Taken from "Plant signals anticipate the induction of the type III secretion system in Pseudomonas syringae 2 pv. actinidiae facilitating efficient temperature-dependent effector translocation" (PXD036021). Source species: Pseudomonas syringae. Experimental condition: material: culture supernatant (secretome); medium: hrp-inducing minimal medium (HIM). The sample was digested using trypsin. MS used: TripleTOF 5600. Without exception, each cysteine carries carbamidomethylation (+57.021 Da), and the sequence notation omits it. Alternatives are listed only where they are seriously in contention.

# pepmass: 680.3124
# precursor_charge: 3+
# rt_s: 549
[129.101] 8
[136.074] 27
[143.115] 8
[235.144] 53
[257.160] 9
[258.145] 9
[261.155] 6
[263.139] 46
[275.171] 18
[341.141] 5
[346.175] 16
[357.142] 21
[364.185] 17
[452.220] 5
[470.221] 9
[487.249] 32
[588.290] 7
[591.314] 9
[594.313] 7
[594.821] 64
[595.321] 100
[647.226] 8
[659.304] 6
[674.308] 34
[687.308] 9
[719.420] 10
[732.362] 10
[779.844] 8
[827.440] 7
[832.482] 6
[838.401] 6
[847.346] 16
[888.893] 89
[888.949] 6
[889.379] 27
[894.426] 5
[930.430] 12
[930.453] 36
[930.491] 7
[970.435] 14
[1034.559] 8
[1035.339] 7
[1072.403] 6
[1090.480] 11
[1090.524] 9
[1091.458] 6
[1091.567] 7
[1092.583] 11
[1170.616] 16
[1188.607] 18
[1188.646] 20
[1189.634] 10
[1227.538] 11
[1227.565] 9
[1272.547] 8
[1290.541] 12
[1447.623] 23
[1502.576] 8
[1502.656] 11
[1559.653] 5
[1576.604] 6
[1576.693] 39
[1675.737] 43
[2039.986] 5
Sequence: VYTVEGYHCPTGSTPDQK, almost certain, 99%
Precursor mass error: +2.5 ppm
Intensity explained: 47%
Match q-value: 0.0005
Observed mass: 2037.915 Da
Stretches of unproven order: V4-E5, G6-Y7, P10-S13, P15-D16, Q17-K18
Fragment assignments: 129.10 [y_1-H2O], 136.07 [Y immonium], 235.14 [a_2], 257.16 [y_2-H2O], 258.15 [y_2-NH3], 263.14 [b_2], 275.17 [y_2], 346.18 [b_3-H2O], 364.19 [b_3], 470.22 [y_4-NH3], 487.25 [y_4], 588.29 [y_5], 674.31 [p-H2O(3+)], 888.89 [y_16(2+)], 930.45 [y_9], 970.44 [y_17(2+)], 1090.48 [y_10], 1091.46 [b_9-H2O], 1227.54 [y_11], 1447.62 [y_13], 1559.65 [y_14-NH3], 1675.74 [y_15]